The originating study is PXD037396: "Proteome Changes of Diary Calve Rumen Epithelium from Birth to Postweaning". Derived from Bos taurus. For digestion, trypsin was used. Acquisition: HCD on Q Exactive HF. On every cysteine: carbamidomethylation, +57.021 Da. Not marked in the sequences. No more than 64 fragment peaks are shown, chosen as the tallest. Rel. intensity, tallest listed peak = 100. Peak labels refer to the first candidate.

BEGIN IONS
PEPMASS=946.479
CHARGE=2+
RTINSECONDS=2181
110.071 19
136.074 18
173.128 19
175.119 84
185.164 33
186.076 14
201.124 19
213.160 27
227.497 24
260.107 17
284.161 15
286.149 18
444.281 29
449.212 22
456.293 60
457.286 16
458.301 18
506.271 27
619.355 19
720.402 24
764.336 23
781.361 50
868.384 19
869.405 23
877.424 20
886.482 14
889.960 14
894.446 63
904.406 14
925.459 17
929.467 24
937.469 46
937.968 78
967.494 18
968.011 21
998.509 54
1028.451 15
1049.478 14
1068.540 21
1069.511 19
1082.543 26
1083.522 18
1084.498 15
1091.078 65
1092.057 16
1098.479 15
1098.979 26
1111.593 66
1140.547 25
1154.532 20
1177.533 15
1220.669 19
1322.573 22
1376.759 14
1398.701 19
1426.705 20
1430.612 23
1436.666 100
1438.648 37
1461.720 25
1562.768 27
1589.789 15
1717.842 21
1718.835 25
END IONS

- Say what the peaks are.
  y1 (175.119), y6 (781.361), y7 (894.446), y9 (1154.532), y12 (1436.666), b2 (213.160), b4 (456.293), b9 (998.509), b10 (1111.593), b13 (1426.705), b14 (1589.789), b15 (1717.842), y2-17 (286.149), y3-17 (449.212), y6-17 (764.336), y7-17 (877.424), a2 (185.164), prec-18^2+ (937.469), prec-17^2+ (937.968), int(LS-28) (173.128), int(LS) (201.124), immonium Y (136.074), b15 isotope (1718.835)

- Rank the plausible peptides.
  * VLSRPNAMELPSMYQR | 0.99

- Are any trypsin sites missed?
  None were missed.